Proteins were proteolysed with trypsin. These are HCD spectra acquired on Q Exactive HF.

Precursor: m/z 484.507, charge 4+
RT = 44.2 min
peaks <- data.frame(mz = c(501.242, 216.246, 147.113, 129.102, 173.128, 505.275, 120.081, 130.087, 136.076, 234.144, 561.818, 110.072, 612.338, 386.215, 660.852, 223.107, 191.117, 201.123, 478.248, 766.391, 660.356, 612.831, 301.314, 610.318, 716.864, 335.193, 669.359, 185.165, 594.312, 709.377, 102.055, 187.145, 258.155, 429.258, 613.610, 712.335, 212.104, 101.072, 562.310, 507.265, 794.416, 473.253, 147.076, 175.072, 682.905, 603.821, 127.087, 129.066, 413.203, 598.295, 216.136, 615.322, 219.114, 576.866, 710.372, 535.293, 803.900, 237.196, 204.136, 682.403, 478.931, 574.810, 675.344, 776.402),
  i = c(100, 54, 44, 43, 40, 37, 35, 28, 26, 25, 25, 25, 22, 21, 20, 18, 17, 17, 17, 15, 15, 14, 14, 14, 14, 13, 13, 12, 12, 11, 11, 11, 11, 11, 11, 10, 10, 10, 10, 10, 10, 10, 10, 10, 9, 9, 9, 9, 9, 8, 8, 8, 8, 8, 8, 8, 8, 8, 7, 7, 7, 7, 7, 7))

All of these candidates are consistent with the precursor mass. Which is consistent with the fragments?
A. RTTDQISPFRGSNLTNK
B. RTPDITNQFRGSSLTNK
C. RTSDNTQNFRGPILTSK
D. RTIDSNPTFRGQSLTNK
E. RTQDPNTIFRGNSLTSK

Candidate E. The b and y ion matches total 2 for A, 5 for B, 4 for C, 3 for D and 14 for E.

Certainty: firm, 99%
Ions assigned: y1 147.113, y2 234.144, y3 335.193, y9 2+ 505.275, y10 2+ 561.818, y11 2+ 612.338, y12 2+ 669.359, y13 3+ 478.931, b2 258.155, b3 386.215, b4 501.242, b5 598.295, b6 712.335, b10 2+ 615.322, y1-H2O 129.102, y1-NH3 130.087, y2-H2O 216.136, y11-NH3 2+ 603.821, y12-H2O 2+ 660.356, y12-NH3 2+ 660.852, y13-NH3 2+ 709.377, y14-H2O 2+ 766.391, internal-SL-CO 173.128, internal-SL 201.123, internal-PN 212.104, Imm-Q 101.072, Imm-F 120.081